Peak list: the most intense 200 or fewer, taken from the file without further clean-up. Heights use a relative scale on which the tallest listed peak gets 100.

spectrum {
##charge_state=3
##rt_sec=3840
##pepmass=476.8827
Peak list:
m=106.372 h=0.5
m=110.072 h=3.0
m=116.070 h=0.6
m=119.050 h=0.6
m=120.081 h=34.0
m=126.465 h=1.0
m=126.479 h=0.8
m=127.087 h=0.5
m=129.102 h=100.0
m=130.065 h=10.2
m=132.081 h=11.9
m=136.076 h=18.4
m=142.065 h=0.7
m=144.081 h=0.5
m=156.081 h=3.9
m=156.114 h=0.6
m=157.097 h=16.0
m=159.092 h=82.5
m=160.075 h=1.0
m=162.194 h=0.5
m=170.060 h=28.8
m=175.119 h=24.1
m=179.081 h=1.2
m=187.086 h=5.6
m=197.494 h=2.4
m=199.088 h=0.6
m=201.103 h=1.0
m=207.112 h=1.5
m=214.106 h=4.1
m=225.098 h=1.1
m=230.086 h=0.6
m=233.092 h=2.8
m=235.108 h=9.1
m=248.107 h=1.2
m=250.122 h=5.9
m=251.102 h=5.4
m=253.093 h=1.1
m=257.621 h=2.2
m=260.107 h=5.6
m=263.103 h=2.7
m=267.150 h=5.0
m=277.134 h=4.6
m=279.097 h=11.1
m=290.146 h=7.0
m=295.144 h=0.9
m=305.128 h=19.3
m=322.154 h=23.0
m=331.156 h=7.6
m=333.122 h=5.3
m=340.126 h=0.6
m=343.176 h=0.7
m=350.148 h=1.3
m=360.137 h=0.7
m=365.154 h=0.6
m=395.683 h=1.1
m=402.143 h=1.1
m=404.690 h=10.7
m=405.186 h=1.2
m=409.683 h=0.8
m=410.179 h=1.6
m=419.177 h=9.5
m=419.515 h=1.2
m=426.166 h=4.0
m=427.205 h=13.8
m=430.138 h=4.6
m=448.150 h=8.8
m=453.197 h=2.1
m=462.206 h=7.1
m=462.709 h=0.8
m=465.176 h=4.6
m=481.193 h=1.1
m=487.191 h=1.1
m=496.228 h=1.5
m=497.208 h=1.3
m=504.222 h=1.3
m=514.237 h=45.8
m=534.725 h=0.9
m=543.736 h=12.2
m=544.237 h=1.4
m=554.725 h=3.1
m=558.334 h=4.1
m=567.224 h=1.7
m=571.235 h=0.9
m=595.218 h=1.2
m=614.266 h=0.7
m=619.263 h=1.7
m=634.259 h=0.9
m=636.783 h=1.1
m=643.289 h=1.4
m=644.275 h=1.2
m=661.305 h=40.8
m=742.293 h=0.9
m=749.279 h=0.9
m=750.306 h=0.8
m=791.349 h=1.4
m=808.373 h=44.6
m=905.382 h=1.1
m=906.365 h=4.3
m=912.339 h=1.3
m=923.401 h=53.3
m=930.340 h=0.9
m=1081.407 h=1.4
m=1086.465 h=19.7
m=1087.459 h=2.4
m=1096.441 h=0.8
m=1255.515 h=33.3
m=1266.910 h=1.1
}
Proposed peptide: GVWYDFFSHDR - 99%
Modifications: none; Formula: C68H85N17O18; Precursor error: +0.3 ppm; Protein match: alpha-glucosidase (SMACR_08660, A0A8S8ZKC9); Species: Sordaria macrospora; Precursor neutral mass: 1427.626 Da
What each peak is: y1 (175.12) | y2 (290.15) | y3 (427.21) | y3 2+ (214.11) | y4 (514.24) | y4 2+ (257.62) | y5 (661.31) | y5 2+ (331.16) | y6 (808.37) | y6 2+ (404.69) | y7 (923.40) | y7 2+ (462.21) | y8 (1086.47) | y8 2+ (543.74) | b2 (157.10) | b3 (343.18) | y3-NH3 (410.18) | y4-H2O (496.23) | y4-NH3 (497.21) | y5-H2O (643.29) | y5-NH3 (644.28) | y5-H2O 2+ (322.15) | y6-NH3 (791.35) | y6-H2O 2+ (395.68) | y7-H2O (905.38) | y7-H2O 2+ (453.20) | y8-H2O 2+ (534.73) | y9-NH3 (1255.52) | a2 (129.10) | internal FS-CO (207.11) | internal SH (225.10) | internal FS (235.11) | internal YD-CO (251.10) | internal HD (253.09) | internal DF (263.10) | internal FF-CO (267.15) | internal YD (279.10) | internal FF (295.14) | internal SHD (340.13) | internal WY (350.15) | internal YDF (426.17) | internal WYD (465.18) | internal FSHD (487.19) | Imm-H (110.07) | Imm-F (120.08) | Imm-Y (136.08) | Imm-W (159.09) | y7 2+ isotope (462.71) | y8 2+ isotope (544.24) | y8 isotope (1087.46)

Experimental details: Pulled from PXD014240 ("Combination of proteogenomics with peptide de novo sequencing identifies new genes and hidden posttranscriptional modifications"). Sample origin: Sordaria macrospora. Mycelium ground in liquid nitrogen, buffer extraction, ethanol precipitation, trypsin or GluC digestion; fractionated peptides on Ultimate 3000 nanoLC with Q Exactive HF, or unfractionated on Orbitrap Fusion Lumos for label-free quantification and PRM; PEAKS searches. Recorded for this sample: strain: R19027 (wild type); genotype: wild type; genome: PRJNA391581; material: mycelium; time: 7 days; medium: BMM liquid medium; method: trypsin digestion, pH 8. The digestion used trypsin.